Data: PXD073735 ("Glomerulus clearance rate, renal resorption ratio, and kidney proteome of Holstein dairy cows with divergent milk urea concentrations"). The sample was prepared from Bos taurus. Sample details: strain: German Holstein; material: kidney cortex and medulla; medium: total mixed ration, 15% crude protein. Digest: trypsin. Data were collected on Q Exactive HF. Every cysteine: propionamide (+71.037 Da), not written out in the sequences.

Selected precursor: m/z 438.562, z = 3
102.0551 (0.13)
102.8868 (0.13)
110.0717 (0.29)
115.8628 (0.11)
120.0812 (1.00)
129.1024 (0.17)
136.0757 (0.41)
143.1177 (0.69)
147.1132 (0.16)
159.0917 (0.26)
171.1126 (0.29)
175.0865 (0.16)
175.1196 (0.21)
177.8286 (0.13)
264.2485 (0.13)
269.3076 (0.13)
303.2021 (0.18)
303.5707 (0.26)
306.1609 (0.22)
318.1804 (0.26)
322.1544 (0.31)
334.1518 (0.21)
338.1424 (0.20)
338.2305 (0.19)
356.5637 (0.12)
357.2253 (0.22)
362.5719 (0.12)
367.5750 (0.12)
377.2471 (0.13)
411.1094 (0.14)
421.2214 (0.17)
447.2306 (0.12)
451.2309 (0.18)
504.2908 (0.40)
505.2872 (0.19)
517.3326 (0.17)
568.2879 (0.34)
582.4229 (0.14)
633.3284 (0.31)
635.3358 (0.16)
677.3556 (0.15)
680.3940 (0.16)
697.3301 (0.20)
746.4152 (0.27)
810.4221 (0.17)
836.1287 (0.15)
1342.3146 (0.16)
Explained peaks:
y1	175.1196
y2	322.1544
y3	421.2214
y4	568.2879
y5	697.3301
y6	810.4221
b2	171.1126
b3	318.1804
y3-64	357.2253
y4-64	504.2908
y6-64	746.4152
a2	143.1177
imm. E	102.0551
imm. F	120.0812
imm. W	159.0917
Proposed peptide: AVFWIEFVM(ox)R
Posterior probability: 99%
Modified residues: oxidation on M9
Molecular formula: C64H92N14O14S
Theoretical neutral mass: 1312.6638 Da
Backbone bonds with an ion: 8 of 9
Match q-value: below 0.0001
Observed mass: 1312.664 Da
Likely also present: EHALLAYTLGVK (3+, m/z 438.92): y1 147.1132, y3 303.2021, b3 338.1424, b4 451.2309, y5 517.3326, y6 680.3940